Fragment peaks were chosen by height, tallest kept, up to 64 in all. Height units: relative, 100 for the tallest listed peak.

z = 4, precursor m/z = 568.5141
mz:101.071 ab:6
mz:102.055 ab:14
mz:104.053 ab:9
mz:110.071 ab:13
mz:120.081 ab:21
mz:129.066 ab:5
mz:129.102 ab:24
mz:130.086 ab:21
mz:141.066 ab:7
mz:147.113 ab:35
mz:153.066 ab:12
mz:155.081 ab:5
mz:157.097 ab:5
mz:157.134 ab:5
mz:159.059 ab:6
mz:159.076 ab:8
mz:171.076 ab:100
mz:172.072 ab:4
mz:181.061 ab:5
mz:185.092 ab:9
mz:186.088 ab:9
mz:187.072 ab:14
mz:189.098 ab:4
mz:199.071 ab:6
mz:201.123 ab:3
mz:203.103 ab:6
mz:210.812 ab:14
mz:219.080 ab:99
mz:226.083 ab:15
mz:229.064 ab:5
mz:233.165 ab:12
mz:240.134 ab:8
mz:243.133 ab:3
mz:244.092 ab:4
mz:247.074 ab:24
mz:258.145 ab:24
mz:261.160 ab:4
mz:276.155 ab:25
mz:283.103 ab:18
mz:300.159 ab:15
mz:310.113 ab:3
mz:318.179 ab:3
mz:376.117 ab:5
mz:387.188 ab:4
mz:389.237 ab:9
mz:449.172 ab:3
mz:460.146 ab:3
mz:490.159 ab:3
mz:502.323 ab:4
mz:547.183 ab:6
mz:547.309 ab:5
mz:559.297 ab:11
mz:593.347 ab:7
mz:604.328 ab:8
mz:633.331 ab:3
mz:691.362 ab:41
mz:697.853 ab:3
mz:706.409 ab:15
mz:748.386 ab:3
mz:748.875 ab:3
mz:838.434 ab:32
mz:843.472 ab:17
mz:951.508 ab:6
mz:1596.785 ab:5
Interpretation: DMENGQTTEGDHLHGFLIEK
Estimated confidence: 0.50
Competing matches: DMENGQTTEGDHLHGFLLEK (confidence 0.50)
The I/L forms fit the peaks equally well.
Neutral mass: 2270.027 Da
Annotation (best match):
mz:101.071 ab:6 (immonium Q)
mz:102.055 ab:14 (immonium E)
mz:104.053 ab:9 (immonium M)
mz:110.071 ab:13 (immonium H)
mz:120.081 ab:21 (immonium F)
mz:129.066 ab:5 (?)
mz:129.102 ab:24 (y1-H2O+)
mz:130.086 ab:21 (y1-NH3+)
mz:141.066 ab:7 (?)
mz:147.113 ab:35 (y1+)
mz:153.066 ab:12 (?)
mz:155.081 ab:5 (?)
mz:157.097 ab:5 (?)
mz:157.134 ab:5 (?)
mz:159.059 ab:6 (?)
mz:159.076 ab:8 (internal EG-CO)
mz:171.076 ab:100 (?)
mz:172.072 ab:4 (internal NG)
mz:181.061 ab:5 (?)
mz:185.092 ab:9 (internal TT-H2O)
mz:186.088 ab:9 (internal GQ)
mz:187.072 ab:14 (internal EG)
mz:189.098 ab:4 (?)
mz:199.071 ab:6 (?)
mz:201.123 ab:3 (?)
mz:203.103 ab:6 (internal TT)
mz:210.812 ab:14 (?)
mz:219.080 ab:99 (a2+)
mz:226.083 ab:15 (internal EN-H2O)
mz:229.064 ab:5 (b2-H2O+)
mz:233.165 ab:12 (internal FL-CO)
mz:240.134 ab:8 (?)
mz:243.133 ab:3 (internal IE)
mz:244.092 ab:4 (internal EN)
mz:247.074 ab:24 (b2+)
mz:258.145 ab:24 (y2-H2O+)
mz:261.160 ab:4 (internal FL)
mz:276.155 ab:25 (y2+)
mz:283.103 ab:18 (?)
mz:300.159 ab:15 (?)
mz:310.113 ab:3 (internal GDH)
mz:318.179 ab:3 (internal GFL)
mz:376.117 ab:5 (b3+)
mz:387.188 ab:4 (?)
mz:389.237 ab:9 (y3+)
mz:449.172 ab:3 (?)
mz:460.146 ab:3 (?)
mz:490.159 ab:3 (b4+)
mz:502.323 ab:4 (y4+)
mz:547.183 ab:6 (b5+)
mz:547.309 ab:5 (y9++)
mz:559.297 ab:11 (?)
mz:593.347 ab:7 (?)
mz:604.328 ab:8 (?)
mz:633.331 ab:3 (y11++)
mz:691.362 ab:41 (?)
mz:697.853 ab:3 (y12++)
mz:706.409 ab:15 (y6+)
mz:748.386 ab:3 (y13++)
mz:748.875 ab:3 (?)
mz:838.434 ab:32 (?)
mz:843.472 ab:17 (y7+)
mz:951.508 ab:6 (?)
mz:1596.785 ab:5 (y14+)

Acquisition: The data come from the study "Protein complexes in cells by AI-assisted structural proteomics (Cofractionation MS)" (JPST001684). The analysed material came from Bacillus subtilis subsp. subtilis str. 168. The digestion used trypsin. What were the spectra measured on? Q Exactive.